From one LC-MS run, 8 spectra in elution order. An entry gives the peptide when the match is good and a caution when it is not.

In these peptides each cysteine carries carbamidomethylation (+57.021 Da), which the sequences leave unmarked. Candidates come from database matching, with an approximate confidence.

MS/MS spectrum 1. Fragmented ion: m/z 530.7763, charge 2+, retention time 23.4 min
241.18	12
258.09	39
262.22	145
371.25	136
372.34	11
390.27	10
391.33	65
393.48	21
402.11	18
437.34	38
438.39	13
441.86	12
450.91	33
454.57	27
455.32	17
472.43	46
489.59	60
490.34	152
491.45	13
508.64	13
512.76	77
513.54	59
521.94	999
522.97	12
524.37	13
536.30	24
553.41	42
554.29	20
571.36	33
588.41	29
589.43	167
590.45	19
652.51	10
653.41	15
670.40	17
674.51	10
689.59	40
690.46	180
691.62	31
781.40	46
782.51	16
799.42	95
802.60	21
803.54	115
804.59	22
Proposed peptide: CPLTVVQ(deam)SR
How sure: 99%
Theoretical neutral mass: 1059.5383 Da | Bonds covered: 7 of 8
Annotated peaks: b2 (258.09), y2 (262.22), b3 (371.25), b3 13C (372.34), y3 (391.33), y8²⁺ (450.91), y4 (490.34), y4 13C (491.45), prec-H2O²⁺ (521.94), b5-H2O (553.41), b5-H2O 13C (554.29), y5 (589.43), y5 13C (590.45), y6 (690.46), y6 13C (691.62), b7-H2O (781.40), b7 (799.42), y7 (803.54), y7 13C (804.59)

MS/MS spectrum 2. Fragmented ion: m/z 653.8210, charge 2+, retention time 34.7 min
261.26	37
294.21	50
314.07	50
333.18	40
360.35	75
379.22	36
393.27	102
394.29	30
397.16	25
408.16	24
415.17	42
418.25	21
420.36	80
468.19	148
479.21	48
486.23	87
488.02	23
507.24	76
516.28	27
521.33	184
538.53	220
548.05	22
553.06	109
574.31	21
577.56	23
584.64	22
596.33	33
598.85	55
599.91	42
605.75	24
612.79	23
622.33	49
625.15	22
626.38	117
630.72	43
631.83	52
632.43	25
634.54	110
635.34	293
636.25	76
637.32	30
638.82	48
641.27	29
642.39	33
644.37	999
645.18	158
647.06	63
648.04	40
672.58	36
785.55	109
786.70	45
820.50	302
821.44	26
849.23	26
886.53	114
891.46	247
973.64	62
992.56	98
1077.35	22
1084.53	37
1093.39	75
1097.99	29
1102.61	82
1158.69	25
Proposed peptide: DPTTAWLTSEGK at M+1
How sure: 75%
Runners-up: DPTTAWITSEGK at M+1 (prob. 25%)
Annotated peaks under the best match: b3 (314.07), y3 (333.18), b4-H2O (397.16), b4 (415.17), y4 (420.36), b5-H2O (468.19), b5 (486.23), y5 (521.33), y10-H2O²⁺ (538.53), y6 (634.54), prec-H2O²⁺ (644.37), b6 (672.58), b7 (785.55), b7 13C (786.70), y7 (820.50), y7 13C (821.44), b8 (886.53), y8 (891.46), b9 (973.64), y9 (992.56), b10-H2O (1084.53), b10 (1102.61)

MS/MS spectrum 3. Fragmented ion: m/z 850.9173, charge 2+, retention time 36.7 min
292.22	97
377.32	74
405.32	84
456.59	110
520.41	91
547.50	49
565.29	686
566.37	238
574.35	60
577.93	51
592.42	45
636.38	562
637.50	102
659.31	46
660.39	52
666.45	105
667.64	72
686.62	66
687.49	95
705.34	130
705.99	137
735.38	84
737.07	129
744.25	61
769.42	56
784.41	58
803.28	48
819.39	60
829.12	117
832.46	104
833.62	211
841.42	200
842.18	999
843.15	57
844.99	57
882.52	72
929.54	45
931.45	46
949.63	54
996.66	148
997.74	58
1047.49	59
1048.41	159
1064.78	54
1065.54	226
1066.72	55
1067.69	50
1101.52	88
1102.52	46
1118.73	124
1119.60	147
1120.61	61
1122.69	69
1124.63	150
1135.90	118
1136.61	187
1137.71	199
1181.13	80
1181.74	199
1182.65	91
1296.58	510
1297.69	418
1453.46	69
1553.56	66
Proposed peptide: YGALN(deam)GGANFVAPGYTK
How sure: 99%
Theoretical neutral mass: 1699.8206 Da | Bonds covered: 10 of 16
Annotated peaks: b3 (292.22), a4 (377.32), b4 (405.32), b5 (520.41), y5 (565.29), y5 13C (566.37), y6 (636.38), y6 13C (637.50), b8-H2O (687.49), b8 (705.34), y7 (735.38), y16²⁺ (769.42), b9 (819.39), prec-H2O²⁺ (842.18), y8 (882.52), y9 (996.66), y9 13C (997.74), b11-H2O (1047.49), b11 (1065.54), b11 13C (1066.72), b12-NH3 (1119.60), b12-NH3 13C (1120.61), y11 (1124.63), b12 (1136.61), y12 (1181.74), y12 13C (1182.65), y13 (1296.58), y13 13C (1297.69)

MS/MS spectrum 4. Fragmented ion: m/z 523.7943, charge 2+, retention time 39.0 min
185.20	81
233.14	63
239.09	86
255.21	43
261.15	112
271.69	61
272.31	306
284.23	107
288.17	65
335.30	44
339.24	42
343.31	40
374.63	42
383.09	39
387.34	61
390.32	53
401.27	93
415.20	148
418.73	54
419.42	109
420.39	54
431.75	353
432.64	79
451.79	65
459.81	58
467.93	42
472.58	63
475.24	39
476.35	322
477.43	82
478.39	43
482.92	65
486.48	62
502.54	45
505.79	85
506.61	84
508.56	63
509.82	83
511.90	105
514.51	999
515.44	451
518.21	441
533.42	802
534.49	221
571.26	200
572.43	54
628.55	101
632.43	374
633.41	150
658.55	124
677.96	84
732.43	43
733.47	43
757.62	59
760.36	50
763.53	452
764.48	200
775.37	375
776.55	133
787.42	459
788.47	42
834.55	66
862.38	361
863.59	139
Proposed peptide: IAVMVGGFPR
How sure: 99%
Theoretical neutral mass: 1045.5743 Da | Bonds covered: 7 of 9
Annotated peaks: b2 (185.20), y2-NH3 (255.21), y2 (272.31), b3 (284.23), a4 (387.34), y3-H2O (401.27), b4 (415.20), y3 (419.42), y8²⁺ (431.75), y4 (476.35), y4 13C (477.43), y5 (533.42), y5 13C (534.49), b6 (571.26), b6 13C (572.43), b7 (628.55), y6 (632.43), y6 13C (633.41), b8-H2O (757.62), y7 (763.53), y7 13C (764.48), b8 (775.37), b8 13C (776.55), y8 (862.38)

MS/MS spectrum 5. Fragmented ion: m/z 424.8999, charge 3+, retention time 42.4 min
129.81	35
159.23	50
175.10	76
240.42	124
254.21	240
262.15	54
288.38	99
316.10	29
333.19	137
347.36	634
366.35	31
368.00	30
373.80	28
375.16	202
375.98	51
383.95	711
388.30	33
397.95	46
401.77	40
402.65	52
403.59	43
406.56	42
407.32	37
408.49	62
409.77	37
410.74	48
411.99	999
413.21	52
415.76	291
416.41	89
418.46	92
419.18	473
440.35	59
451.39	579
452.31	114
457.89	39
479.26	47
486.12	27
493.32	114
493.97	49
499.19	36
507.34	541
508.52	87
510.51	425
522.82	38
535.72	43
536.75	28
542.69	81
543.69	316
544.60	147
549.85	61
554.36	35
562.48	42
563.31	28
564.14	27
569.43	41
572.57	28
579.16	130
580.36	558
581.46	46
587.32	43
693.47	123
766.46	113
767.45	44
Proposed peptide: PRPGVWEYLR
How sure: 99%
Theoretical neutral mass: 1271.6775 Da | Bonds covered: 6 of 9
Annotated peaks: immonium W (159.23), y1 (175.10), b2 or b5²⁺ (254.21), y2 (288.38), b3-H2O (333.19), b6²⁺ (347.36), y5²⁺ (383.95), b7²⁺ (411.99), prec-H2O³⁺ (419.18), y3 (451.39), y3 13C (452.31), b8²⁺ (493.32), b5 (507.34), b5 13C (508.52), y8²⁺ (510.51), b9²⁺ (549.85), y4 (580.36), y4 13C (581.46), b6 (693.47), y5 (766.46), y5 13C (767.45)

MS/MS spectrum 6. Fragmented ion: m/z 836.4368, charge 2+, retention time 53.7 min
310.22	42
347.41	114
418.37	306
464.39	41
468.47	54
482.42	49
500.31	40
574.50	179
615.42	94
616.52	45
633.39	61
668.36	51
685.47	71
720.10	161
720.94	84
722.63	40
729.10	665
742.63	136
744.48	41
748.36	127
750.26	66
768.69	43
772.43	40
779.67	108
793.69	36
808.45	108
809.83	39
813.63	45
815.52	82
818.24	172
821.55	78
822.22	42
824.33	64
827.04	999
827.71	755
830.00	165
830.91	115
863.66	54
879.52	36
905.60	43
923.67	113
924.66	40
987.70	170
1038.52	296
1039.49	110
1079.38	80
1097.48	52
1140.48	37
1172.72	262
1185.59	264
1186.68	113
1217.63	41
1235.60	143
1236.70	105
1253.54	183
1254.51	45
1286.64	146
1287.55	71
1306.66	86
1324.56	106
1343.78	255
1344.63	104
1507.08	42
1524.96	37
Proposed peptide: ITLGTFDDSFGVASLK at M+1
How sure: 99%
Theoretical neutral mass: 1669.8563 Da | Bonds covered: 12 of 15
Annotated peaks: b3-H2O (310.22), y3 (347.41), y4 (418.37), b5-H2O (468.47), y5-NH3 (500.31), y6 (574.50), b6-H2O (615.42), b6-H2O 13C (616.52), b6 (633.39), y14-H2O²⁺ (720.10), y14²⁺ (729.10), b7 (748.36), y15²⁺ (779.67), y8 (808.45), prec-H2O²⁺ (827.04), b8 (863.66), y9-H2O (905.60), y9 (923.67), y9 13C (924.66), y10 (1038.52), y10 13C (1039.49), b10-H2O (1079.38), b10 (1097.48), y11 (1185.59), y11 13C (1186.68), b12-H2O (1235.60), b12-H2O 13C (1236.70), b12 (1253.54), b12 13C (1254.51), y12 (1286.64), y12 13C (1287.55), b13-H2O (1306.66), b13 (1324.56), y13 (1343.78), y13 13C (1344.63), b15 (1524.96)

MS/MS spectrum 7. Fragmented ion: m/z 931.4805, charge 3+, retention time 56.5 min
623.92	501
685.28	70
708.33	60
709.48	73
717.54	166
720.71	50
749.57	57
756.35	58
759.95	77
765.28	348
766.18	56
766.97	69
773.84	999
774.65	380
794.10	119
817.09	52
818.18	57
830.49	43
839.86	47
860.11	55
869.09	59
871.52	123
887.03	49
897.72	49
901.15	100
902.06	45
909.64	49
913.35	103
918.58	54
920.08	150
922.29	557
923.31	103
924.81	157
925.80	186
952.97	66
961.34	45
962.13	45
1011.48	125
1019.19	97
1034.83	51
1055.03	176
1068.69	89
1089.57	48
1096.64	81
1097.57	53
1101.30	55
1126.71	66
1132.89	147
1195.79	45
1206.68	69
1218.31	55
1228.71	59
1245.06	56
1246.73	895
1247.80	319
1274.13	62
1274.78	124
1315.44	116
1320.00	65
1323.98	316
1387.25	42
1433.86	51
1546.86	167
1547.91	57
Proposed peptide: EGVPTAASHGLWLNIPDYDAPTQLVK
How sure: 85%
Runners-up: EGAPTAVSHGLWLNIPDYDAPTQLVK (prob. 5%)
Theoretical neutral mass: 2791.4181 Da | Bonds covered: 8 of 25
Annotated peaks under the best match: y11²⁺ (623.92), b14²⁺ (717.54), b15²⁺ (773.84), y14²⁺ (794.10), y8 (871.52), y15²⁺ (887.03), prec-H2O³⁺ (925.80), b19²⁺ (1019.19), b12 (1206.68), y11-H2O (1228.71), y11 (1246.73), y11 13C (1247.80), b24²⁺ (1274.13), b25²⁺ (1323.98), b14 (1433.86), b15 (1546.86), b15 13C (1547.91)

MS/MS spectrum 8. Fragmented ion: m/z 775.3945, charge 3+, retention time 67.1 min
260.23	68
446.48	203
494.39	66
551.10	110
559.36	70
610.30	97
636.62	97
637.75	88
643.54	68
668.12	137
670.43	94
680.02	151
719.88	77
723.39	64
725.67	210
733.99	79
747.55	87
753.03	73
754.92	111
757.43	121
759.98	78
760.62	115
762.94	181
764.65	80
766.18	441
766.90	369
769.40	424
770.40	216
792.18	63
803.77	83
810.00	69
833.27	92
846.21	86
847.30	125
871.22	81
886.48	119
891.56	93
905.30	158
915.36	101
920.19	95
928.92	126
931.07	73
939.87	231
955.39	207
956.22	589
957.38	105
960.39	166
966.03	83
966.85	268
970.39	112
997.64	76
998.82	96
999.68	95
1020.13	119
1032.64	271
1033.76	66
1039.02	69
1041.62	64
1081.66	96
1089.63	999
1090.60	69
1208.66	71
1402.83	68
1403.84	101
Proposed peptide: LLIEDYPYASDGLEIWDAIK
How sure: 75%
Annotated peaks: y2 (260.23), y4 (446.48), y8²⁺ (494.39), b13²⁺ (725.67), b6 (747.55), prec-H2O³⁺ (769.40), b15²⁺ (847.30), y15²⁺ (871.22), y16²⁺ (928.92), b16-H2O²⁺ (931.07), b16²⁺ (939.87), b17²⁺ (997.64), b19²⁺ (1089.63)

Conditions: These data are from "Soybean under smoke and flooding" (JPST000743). Sample details: organism: Glycine max. Digestion enzyme: trypsin. The mass spectrometer used for acquisition was LTQ Orbitrap. The fragment scans are low resolution (about ±0.5 m/z).